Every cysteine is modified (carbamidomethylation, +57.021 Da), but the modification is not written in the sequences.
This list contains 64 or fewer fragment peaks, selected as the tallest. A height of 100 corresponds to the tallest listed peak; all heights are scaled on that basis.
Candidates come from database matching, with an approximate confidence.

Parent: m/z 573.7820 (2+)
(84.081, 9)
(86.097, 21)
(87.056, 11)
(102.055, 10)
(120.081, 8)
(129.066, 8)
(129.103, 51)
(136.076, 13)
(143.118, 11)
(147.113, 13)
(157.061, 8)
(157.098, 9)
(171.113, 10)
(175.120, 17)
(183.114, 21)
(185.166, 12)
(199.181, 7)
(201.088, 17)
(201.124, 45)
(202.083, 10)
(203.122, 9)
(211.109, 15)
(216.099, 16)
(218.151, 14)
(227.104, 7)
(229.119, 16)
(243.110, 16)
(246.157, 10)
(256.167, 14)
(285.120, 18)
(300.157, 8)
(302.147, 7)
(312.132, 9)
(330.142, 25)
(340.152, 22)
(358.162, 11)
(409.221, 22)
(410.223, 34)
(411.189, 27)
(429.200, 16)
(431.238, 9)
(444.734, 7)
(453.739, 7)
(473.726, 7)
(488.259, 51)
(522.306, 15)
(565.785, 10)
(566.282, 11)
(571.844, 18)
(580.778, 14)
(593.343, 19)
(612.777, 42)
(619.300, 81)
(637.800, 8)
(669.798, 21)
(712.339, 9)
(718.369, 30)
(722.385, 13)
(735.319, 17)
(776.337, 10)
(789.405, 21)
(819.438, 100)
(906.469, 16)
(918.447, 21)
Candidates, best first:
- EVEGIMGGAGAR (prob. 99%)
Modifications: none
Molecular formula: C46H79N15O17S
Precursor mass error: -0.4 ppm
Intensity explained: 31%
Bonds covered: 7 of 11
What each peak is:
86.097: L/I immonium
102.055: a1
175.120: y1
201.124: a2
211.109: b2-H2O
229.119: b2
243.110: internal GGAG
246.157: y2
300.157: internal EGI
340.152: b3-H2O
358.162: b3
431.238: y5
488.259: y6
619.300: y7
789.405: y9
918.447: y10

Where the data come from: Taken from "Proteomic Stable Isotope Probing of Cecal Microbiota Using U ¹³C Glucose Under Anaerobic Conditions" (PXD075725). Recorded for this sample: organism: mouse cecal microbiota; treatment: 100% U-13C glucose labelling; medium: deoxygenated M9 medium with 0.3 g/L sodium thioglycolate; setting: anaerobic incubation. Protease for the digest: trypsin. Tandem mass spectra were obtained on Orbitrap Fusion Lumos by means of HCD fragmentation.